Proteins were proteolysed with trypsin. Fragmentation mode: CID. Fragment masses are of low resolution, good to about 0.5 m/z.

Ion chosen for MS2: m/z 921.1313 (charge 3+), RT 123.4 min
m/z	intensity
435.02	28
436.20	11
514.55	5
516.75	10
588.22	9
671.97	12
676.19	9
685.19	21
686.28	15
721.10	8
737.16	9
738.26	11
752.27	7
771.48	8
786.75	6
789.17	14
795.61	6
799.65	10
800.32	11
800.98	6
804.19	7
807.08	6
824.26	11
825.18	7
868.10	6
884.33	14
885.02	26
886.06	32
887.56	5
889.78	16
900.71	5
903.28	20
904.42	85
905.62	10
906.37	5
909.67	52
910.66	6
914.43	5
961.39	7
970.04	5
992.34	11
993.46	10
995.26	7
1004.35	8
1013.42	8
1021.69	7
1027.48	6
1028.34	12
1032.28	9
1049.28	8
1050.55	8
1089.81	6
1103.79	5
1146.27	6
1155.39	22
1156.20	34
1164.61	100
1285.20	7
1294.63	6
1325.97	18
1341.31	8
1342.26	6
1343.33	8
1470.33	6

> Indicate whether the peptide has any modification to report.
Yes, report a TMT 6/10/11-plex tag on the N-terminus.

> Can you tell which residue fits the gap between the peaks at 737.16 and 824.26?
A residue mass of 87.03, that of serine (S), matches the observed gap of 87.10.

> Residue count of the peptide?
It contains 22 residues.

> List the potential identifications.
[+229.1629]-DQLVTQLQWQENGPASSNTPYR (very strong)

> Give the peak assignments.
435.02 y3
737.16 y6
824.26 y7
992.34 y9
1049.28 y10
804.19 y14²⁺
685.19 b4
914.43 b6
1027.48 b7
1155.39 b8
800.32 b11²⁺
1032.28 y10-NH3
1004.35 b16-H2O²⁺ or b16-NH3²⁺
436.20 y3 isotope
825.18 y7 isotope